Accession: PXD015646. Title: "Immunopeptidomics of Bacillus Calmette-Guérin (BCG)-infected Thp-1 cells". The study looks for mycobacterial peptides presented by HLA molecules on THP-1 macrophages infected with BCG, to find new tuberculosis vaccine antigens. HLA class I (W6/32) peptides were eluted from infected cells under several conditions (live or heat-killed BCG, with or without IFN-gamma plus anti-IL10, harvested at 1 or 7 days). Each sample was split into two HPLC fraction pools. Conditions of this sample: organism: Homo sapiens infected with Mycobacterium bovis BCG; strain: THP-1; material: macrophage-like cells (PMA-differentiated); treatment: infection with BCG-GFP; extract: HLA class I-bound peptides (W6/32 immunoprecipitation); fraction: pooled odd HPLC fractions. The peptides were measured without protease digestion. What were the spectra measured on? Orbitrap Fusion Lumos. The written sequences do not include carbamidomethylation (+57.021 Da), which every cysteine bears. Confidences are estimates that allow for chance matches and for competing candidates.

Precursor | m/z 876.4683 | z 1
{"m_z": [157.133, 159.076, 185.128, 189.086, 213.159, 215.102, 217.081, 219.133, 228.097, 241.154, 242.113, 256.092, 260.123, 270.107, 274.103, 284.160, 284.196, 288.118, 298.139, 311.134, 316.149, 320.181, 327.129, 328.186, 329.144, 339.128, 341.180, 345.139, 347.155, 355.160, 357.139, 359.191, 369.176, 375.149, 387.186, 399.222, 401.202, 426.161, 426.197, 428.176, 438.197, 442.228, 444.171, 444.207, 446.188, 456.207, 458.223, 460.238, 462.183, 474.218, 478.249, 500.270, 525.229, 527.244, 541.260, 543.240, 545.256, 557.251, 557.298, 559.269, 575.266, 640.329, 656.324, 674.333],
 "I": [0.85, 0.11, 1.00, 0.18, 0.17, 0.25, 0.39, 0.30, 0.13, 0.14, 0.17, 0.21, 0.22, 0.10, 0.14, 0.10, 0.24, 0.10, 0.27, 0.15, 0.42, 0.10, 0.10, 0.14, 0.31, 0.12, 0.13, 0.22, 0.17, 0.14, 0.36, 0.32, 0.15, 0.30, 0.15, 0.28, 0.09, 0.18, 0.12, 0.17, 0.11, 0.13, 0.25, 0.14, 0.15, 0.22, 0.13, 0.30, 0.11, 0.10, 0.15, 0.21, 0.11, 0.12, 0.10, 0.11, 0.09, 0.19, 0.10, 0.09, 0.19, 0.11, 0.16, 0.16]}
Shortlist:
1. AIVDTGTSL, probability 0.99
Molecular formula: C37H65N9O15; Monoisotopic mass: 875.4600 Da; Error: +1.2 ppm; Share of listed intensity explained: 49%; Cleavages seen: 6 of 8; Precursor neutral mass: 875.461 Da; Order not fixed by the main ion series: A1-I2, S8-L9
Labelled peaks: 219.133: y2 | 320.181: y3 | 478.249: y5 | 185.128: b2 | 284.196: b3 | 399.222: b4 | 500.270: b5 | 359.191: y4-H2O | 460.238: y5-H2O | 575.266: y6-H2O | 674.333: y7-H2O | 640.329: b7-H2O | 157.133: a2 | 242.113: TGT-H2O internal | 256.092: DTG-H2O internal | 260.123: TGT internal | 274.103: DTG internal | 298.139: VDT-H2O internal | 316.149: VDT internal | 328.186: IVD internal | 347.155: TGTS internal | 375.149: DTGT internal